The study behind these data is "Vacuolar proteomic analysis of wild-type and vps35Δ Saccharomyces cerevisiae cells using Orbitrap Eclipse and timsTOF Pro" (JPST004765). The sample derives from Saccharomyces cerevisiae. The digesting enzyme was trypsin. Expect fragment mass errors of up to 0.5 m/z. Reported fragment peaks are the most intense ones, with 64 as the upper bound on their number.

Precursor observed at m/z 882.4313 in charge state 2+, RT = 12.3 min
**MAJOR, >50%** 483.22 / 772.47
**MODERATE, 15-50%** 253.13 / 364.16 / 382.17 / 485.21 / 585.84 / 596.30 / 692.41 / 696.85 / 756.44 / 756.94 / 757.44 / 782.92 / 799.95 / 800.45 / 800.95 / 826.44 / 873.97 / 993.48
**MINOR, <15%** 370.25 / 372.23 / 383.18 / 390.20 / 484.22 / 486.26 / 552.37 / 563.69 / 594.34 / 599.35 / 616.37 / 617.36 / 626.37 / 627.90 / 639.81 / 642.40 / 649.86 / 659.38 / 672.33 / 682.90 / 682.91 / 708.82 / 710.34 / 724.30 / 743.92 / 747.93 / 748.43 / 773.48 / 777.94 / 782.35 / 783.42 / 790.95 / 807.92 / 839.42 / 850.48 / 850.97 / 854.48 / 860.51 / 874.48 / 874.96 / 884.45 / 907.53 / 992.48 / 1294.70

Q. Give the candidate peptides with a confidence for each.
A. LSSSQLRPNANITESM(+15.99) 0.99

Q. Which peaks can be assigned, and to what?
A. 253.13: y(2)+; 364.16: y(3)-H2O+; 382.17: y(3)+; 483.22: y(4)+; 484.22: y(4)+ isotope; 485.21: b(5)-H2O+; 596.30: y(5)+; 599.35: b(6)-NH3+; 616.37: b(6)+; 710.34: y(6)+; 756.44: b(14)++; 772.47: b(7)+; 773.48: b(7)+ isotope; 790.95: b(15)-H2O++; 799.95: b(15)++; 992.48: y(9)+

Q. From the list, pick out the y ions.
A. y2, y3, y4, y5, y6 and y9.

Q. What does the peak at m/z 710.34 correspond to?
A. Peak m/z 710.34 -> y(6)+: the last 6 residues (NITESM), charge 1+.